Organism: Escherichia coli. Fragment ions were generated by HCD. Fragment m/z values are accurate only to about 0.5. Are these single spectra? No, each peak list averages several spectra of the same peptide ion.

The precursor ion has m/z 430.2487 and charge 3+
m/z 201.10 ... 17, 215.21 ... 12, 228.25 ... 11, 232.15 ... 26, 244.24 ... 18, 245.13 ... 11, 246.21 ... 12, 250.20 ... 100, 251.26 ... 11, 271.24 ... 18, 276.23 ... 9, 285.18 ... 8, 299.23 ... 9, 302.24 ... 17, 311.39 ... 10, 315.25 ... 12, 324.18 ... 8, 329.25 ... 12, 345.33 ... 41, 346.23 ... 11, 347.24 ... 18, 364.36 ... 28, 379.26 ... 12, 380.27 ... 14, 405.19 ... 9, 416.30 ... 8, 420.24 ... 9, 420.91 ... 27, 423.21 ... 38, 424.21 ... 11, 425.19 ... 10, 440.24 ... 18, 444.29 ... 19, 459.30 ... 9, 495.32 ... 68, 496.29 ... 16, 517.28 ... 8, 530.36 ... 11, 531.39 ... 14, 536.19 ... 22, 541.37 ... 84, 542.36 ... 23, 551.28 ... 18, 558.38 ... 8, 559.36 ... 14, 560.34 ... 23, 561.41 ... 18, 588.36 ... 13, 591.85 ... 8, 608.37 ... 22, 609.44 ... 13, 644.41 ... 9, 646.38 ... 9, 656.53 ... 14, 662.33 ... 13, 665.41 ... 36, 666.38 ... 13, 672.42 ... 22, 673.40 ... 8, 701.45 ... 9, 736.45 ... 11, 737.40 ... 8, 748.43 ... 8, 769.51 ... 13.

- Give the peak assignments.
  201.10 b2, 232.15 y2, 345.33 y3, 423.21 b8(2+), 444.29 y4, 541.37 y5, 542.36 y5 isotope, 748.43 b7

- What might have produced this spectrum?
  AEQGKL(+6)DPVIGR
Confidence: very high, 99%

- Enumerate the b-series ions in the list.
  b2, b7 and b8.